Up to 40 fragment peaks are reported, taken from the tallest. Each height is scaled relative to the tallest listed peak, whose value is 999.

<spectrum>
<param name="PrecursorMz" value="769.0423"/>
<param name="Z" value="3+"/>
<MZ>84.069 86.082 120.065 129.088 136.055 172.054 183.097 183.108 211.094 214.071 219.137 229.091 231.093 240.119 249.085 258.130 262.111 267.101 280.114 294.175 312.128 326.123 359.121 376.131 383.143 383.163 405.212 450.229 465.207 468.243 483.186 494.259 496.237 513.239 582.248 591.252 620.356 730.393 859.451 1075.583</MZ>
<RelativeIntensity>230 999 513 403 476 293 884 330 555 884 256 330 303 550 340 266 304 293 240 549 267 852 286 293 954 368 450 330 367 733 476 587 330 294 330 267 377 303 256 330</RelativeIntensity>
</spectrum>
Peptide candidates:
  (-17.03)-QVDGIVFM(+15.99)GGNITDEHVAEFK (confidence 0.60)
Ions assigned: 383.163 is b4+, 405.212 is y3-H2O+, 468.243 is a5+, 494.259 is y4+, 496.237 is b5+, 730.393 is y6+

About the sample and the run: Sample origin: Bacillus subtilis. Sample conditions: extract: phosphopeptide enrichment. Digestion enzyme: trypsin. Analysis was carried out on TripleTOF 5600.